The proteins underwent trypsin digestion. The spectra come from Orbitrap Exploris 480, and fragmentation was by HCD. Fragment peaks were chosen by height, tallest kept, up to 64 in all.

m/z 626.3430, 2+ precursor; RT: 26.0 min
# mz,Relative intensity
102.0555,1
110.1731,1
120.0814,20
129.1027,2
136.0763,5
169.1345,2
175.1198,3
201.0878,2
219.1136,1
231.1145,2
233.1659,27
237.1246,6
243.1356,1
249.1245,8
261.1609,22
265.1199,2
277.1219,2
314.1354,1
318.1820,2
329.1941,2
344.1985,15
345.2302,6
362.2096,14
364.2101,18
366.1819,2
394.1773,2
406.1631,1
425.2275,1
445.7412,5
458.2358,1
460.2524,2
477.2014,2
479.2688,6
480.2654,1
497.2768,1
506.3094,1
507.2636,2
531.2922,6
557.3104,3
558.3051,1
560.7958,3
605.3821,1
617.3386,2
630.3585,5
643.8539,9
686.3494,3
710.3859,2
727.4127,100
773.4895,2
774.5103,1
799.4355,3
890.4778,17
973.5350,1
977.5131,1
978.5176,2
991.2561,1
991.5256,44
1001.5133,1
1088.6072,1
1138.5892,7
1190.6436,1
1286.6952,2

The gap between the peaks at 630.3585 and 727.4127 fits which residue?
Spacing 97.0542 -> proline (P), residue mass 97.0528.

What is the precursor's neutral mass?
1250.671 Da [(m/z − 1.00728) × 2].

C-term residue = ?
The residue is arginine (R).

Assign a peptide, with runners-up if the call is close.
* IFTYPVADAVR [0.99]

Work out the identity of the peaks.
immonium F at 120.0814, immonium Y at 136.0763, y1 at 175.1198, internal FT-H2O at 231.1145, a2 at 233.1659, internal TY-CO at 237.1246, internal FT at 249.1245, b2 at 261.1609, internal TY at 265.1199, b3-H2O at 344.1985, y3 at 345.2302, b3 at 362.2096, y7(2+) at 364.2101, y8(2+) at 445.7412, y4 at 460.2524, b4-H2O at 507.2636, y5 at 531.2922, y10-H2O(2+) at 560.7958, parent-H2O(2+) at 617.3386, y6 at 630.3585, y7-NH3 at 710.3859, y7 at 727.4127, y8 at 890.4778, y9 at 991.5256, y10 at 1138.5892
Another precursor seems to contribute: AIHALVEDQVLEVEPGR (3+), giving y3 at 329.1941, y4 at 458.2358, b5 at 506.3094, y5 at 557.3104, b6 at 605.3821, y6 at 686.3494, y7 at 799.4355, b9 at 977.5131